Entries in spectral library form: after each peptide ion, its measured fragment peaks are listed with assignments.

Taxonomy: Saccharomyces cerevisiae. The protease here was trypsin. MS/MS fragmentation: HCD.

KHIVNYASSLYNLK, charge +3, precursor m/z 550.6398
102.055 70
105.947 50
110.072 160 immonium H
120.082 279
129.102 216 y1-H2O
130.087 88 y1-NH3
130.269 52
132.078 64
136.076 999 immonium Y
136.088 67
147.102 112
147.114 174 y1
149.046 104
173.129 71 internal SL-CO
175.072 60 internal SS
175.121 93
176.106 56
200.140 87
201.124 72 internal SL
221.086 364
225.045 168
231.125 95
239.096 136
249.160 61
250.120 70 internal NY-CO
260.200 82 y2
266.162 70 b2
270.148 94
278.115 117 internal NY
281.055 57
288.167 94 b5-NH3 2+
295.104 117
299.062 94
338.183 799
355.707 176
357.217 91 y3-NH3
364.218 165
369.123 68
370.204 70
374.243 150 y3
378.214 96 b6 2+
391.216 69
391.724 72
457.258 62 b8 2+
478.313 91 b4
533.238 59
537.304 277 y4
575.327 85 b5-NH3
592.360 138 b5
594.372 79
618.372 77
621.368 57
639.323 54
650.390 122 y5
727.423 52
737.425 182 y6
738.411 146
739.400 72
755.424 167 b6
824.451 549 y7
841.494 58
850.474 81
895.496 101 y8
1385.607 51
Posterior probability: 99%

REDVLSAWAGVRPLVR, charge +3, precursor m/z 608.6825
104.053 275
112.087 99 immonium R-NH3
115.087 61
129.102 104
130.066 153
147.113 87
157.110 56 y1-H2O
159.077 55 internal SA
159.092 718 immonium W
173.129 180
175.120 639 y1
201.124 201
218.151 51
219.080 90
306.113 63
314.155 84
377.198 58 b7-H2O 2+
384.150 53 b3-NH3
400.231 196
401.179 333 b3
443.743 67
469.215 51
484.329 203 y4
500.251 104 b4
516.315 126
562.839 50 y10 2+
589.000 82
595.005 66
602.675 128 parent-H2O 3+
603.008 999 parent-NH3 3+
606.361 61 y11 2+
613.334 84 b5
623.403 138 y5-NH3
662.897 62 y12 2+
663.401 94 y12 2+ isotope
670.858 117 b12 2+
671.361 121 b12 2+ isotope
682.357 100 b6-H2O
700.366 125 b6
702.396 95
712.434 568 y13 2+
722.477 57 y6-NH3
743.410 107 a7
761.937 74
769.945 160 y14 2+
771.403 507 b7
775.944 68
776.437 77
779.490 405 y7-NH3
799.449 660
800.465 152
803.453 59
811.466 382
825.459 302 b15 2+
834.467 269 y15 2+
850.531 346 y8-NH3
883.000 149
886.482 343
957.495 103 b8
958.475 58
1017.514 165
1036.611 68 y9-NH3
1104.555 176
1195.694 48
Posterior probability: 99%